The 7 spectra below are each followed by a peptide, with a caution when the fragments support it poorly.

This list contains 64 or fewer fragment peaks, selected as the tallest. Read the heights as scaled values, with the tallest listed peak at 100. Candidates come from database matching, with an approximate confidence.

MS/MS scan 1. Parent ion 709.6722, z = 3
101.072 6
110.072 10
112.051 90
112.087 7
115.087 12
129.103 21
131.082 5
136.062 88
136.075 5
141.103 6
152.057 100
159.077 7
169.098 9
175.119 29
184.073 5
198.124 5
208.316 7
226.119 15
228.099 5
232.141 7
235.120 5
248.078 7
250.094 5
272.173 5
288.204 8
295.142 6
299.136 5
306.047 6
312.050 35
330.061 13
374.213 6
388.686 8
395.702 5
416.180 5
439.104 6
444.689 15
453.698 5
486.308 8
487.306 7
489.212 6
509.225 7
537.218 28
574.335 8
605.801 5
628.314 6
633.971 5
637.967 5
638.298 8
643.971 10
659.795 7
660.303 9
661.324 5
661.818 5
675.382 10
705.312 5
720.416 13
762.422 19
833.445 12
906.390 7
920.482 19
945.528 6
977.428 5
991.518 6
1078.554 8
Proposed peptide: RS[+79.9663]NVPAGSGAASASASTSLAQR picked at isotope +1 [98%]
Peak annotations:
mz,ion
101.072,imm. Q
112.087,imm. R-NH3
175.119,y1
226.119,internal PAG
374.213,y3
416.180,b8-H2O++
444.689,b9-H2O++
453.698,b9++
487.306,y4
489.212,b10++
509.225,a4
537.218,b4
574.335,y5
675.382,y6
705.312,b6
762.422,y7
833.445,y8
906.390,b9
920.482,y9
977.428,b10
991.518,y10
1078.554,y11

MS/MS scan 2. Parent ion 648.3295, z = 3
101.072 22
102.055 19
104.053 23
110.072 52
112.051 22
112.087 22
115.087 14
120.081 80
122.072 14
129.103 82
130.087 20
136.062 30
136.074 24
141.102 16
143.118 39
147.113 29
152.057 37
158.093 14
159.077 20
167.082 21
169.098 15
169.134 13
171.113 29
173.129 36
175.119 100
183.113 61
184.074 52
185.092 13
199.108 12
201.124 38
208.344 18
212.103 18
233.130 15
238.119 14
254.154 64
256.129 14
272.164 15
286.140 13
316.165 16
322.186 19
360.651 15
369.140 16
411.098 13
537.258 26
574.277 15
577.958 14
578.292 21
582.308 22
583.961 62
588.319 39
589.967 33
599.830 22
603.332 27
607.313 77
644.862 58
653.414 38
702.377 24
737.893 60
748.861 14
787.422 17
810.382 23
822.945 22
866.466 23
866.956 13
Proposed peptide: not identified

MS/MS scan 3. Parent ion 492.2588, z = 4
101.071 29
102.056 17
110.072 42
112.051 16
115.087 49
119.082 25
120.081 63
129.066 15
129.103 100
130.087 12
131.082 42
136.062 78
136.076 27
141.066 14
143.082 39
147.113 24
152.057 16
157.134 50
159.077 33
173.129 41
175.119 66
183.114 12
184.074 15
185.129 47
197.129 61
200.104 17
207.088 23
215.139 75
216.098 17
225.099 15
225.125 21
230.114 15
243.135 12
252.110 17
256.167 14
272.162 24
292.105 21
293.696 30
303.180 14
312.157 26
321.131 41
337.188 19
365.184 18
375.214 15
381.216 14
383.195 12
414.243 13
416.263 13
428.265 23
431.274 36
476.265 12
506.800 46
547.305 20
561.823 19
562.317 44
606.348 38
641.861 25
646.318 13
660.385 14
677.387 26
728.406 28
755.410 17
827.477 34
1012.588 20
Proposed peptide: no confident match

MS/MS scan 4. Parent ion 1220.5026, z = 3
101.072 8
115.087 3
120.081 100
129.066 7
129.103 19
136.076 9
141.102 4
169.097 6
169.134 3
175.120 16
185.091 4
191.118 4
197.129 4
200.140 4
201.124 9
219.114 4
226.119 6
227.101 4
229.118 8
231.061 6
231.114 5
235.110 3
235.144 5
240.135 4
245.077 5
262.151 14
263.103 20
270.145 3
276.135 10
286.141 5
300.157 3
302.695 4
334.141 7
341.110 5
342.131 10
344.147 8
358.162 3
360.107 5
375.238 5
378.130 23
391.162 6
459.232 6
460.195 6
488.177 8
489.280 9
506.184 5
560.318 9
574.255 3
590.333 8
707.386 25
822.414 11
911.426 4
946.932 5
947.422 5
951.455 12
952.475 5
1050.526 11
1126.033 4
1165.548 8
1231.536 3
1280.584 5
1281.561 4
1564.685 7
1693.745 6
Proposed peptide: unknown

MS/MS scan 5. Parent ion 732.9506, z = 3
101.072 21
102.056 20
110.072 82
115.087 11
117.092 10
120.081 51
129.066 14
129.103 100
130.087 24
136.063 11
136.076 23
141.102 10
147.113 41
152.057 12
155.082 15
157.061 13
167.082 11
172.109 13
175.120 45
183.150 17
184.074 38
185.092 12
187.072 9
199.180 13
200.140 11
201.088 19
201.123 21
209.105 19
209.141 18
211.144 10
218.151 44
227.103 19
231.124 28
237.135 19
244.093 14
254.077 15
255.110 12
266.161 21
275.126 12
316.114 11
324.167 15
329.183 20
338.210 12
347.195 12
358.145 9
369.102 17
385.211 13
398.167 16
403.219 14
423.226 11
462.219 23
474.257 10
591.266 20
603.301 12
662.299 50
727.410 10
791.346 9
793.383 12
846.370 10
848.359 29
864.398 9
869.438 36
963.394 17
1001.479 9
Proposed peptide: no peptide assigned

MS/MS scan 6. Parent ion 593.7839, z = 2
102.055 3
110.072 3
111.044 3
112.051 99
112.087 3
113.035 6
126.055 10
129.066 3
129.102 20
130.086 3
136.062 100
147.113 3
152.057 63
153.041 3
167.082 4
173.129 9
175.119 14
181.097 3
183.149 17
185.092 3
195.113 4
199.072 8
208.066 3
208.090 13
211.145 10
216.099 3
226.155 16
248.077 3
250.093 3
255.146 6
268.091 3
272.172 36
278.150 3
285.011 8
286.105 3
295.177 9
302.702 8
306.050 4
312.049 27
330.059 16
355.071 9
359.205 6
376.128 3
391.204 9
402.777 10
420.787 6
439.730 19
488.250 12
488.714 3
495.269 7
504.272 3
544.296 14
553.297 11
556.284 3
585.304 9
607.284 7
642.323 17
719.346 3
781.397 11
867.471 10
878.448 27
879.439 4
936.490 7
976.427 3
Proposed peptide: LPPPQS[+79.9663]QSPR [85%]; else LPPPQSQS[+79.9663]PR [10%]
The doubt is over which residue is modified.
Peak annotations under the best match:
mz,ion
112.087,imm. R-NH3
175.119,y1
183.149,a2
211.145,b2
255.146,y2-NH3
272.172,y2
359.205,y3
391.204,y7-H3PO4++
439.730,y8-H3PO4++
488.250,y9-H3PO4++
488.714,y8++
556.284,y5-H3PO4
781.397,y7-H3PO4
878.448,y8-H3PO4
879.439,y8-H3PO4 isotope
976.427,y8

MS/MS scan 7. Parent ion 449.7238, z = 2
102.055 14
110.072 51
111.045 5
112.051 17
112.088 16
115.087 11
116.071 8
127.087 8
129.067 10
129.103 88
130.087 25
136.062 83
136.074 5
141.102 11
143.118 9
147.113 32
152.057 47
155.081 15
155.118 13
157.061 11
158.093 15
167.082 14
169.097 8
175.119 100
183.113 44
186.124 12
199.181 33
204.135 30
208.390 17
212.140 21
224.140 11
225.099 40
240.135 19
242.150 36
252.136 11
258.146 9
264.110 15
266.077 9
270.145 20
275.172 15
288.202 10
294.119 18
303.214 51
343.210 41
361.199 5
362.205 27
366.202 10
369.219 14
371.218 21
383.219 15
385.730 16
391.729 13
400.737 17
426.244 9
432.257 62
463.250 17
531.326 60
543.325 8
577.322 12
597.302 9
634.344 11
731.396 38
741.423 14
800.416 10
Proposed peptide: S[+79.9663]SLVEKR [50%]; else SS[+79.9663]LVEKR [50%]
The doubt is over which residue is modified.
Peak annotations under the best match:
mz,ion
102.055,imm. E
112.088,imm. R-NH3
157.061,b2-H3PO4
158.093,y1-NH3
175.119,y1
270.145,b3-H3PO4
303.214,y2
369.219,b4-H3PO4
400.737,p-H3PO4++
432.257,y3
531.326,y4

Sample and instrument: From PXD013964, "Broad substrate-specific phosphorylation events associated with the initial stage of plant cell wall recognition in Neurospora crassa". In terms of species, the sample is from Neurospora crassa. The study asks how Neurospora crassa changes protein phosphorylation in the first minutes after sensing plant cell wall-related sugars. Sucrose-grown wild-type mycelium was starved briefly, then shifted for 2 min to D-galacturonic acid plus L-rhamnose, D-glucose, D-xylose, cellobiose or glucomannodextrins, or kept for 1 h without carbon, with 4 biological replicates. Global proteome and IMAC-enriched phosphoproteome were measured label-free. Spectrometer: Q Exactive.